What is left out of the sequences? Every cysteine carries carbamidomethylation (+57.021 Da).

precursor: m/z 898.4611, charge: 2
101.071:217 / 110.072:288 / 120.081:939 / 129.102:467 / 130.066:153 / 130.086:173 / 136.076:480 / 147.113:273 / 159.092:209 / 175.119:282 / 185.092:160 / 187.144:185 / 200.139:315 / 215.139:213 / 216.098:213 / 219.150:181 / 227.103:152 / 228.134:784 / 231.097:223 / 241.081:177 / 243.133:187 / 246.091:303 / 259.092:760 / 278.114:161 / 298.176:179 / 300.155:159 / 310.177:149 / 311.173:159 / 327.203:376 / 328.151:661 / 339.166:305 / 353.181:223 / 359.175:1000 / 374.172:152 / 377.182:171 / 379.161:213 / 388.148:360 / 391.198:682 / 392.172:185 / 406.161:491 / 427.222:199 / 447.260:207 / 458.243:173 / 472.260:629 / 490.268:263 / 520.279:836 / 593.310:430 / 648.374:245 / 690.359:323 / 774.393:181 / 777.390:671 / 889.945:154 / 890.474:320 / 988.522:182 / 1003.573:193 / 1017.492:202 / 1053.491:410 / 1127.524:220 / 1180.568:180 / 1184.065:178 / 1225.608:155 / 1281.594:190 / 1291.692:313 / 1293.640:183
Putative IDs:
* EEFVSNSEILKPFEK - 99%
Mods: none; Calculated mass: 1794.9040 Da; Error: +2.0 ppm; Explained intensity: 29%; Bond coverage: 7 of 14; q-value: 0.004; Precursor neutral mass: 1794.908 Da; Order taken from the database: S5-S7, E8-L10, P12-E14
What each peak is: 120.081 (immonium F) | 520.279 (y(4)) | 259.092 (b(2)) | 406.161 (b(3)) | 129.102 (y(1)-H2O) | 388.148 (b(3)-H2O) | 1291.692 (y(11)) | 147.113 (y(1)) | 648.374 (y(5)) | 231.097 (a(2)) | 1003.573 (y(8)) | 241.081 (b(2)-H2O) | 130.086 (y(1)-NH3) | 889.945 (p-NH3(2+)) | 374.172 (internal-PFE)

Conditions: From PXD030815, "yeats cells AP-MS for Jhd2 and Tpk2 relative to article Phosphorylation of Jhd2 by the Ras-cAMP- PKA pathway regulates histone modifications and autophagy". Species: Saccharomyces cerevisiae. Sample details: material: affinity-purified protein complexes from cell lysate; medium: YPD rich medium; time: grown to OD600 1.0; extract: anti-FLAG or IgG bead affinity purification, on-bead trypsin digest. Digestion was done with trypsin. Mass spectrometer: Q Exactive HF. Fragmentation method: HCD.